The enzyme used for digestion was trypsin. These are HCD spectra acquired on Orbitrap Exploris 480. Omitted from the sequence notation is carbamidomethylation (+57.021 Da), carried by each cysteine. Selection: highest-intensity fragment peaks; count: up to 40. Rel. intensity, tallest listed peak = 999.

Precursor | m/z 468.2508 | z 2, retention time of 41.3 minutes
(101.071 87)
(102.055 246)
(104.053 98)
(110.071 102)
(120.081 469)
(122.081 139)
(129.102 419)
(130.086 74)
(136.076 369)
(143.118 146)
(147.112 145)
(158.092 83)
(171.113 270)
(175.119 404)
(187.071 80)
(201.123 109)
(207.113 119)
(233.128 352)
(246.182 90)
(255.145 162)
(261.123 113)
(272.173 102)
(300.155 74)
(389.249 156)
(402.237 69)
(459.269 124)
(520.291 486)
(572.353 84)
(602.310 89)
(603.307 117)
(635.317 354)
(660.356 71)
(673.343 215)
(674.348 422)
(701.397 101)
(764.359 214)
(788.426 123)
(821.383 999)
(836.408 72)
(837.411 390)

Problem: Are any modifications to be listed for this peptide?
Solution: No reportable modification.

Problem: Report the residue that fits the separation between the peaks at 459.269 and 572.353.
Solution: Here the gap is 113.084, a match for leucine or isoleucine (L/I) with its residue mass of 113.084.

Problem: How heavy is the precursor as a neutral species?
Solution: A neutral mass of 934.487 Da follows from (m/z − 1.00728) × 2.

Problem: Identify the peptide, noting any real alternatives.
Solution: {"FSELAVNR": 0.99}

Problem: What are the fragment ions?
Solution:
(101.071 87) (?)
(102.055 246) (immonium E)
(104.053 98) (?)
(110.071 102) (?)
(120.081 469) (immonium F)
(122.081 139) (?)
(129.102 419) (?)
(130.086 74) (?)
(136.076 369) (?)
(143.118 146) (?)
(147.112 145) (?)
(158.092 83) (y1-NH3)
(171.113 270) (?)
(175.119 404) (y1)
(187.071 80) (?)
(201.123 109) (?)
(207.113 119) (a2)
(233.128 352) (?)
(246.182 90) (?)
(255.145 162) (?)
(261.123 113) (?)
(272.173 102) (?)
(300.155 74) (?)
(389.249 156) (?)
(402.237 69) (?)
(459.269 124) (y4)
(520.291 486) (?)
(572.353 84) (y5)
(602.310 89) (?)
(603.307 117) (?)
(635.317 354) (?)
(660.356 71) (?)
(673.343 215) (?)
(674.348 422) (?)
(701.397 101) (y6)
(764.359 214) (?)
(788.426 123) (y7)
(821.383 999) (?)
(836.408 72) (?)
(837.411 390) (?)

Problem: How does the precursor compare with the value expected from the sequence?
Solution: Calculated m/z: 468.2509; error: -0.2 ppm.

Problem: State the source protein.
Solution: Transcriptional regulator, IclR family (Rmet_4432, Q1LEX9), residues 291 to 298.

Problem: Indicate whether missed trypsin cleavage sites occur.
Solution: No, none.

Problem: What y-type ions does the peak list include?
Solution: y1, y4, y5, y6 and y7.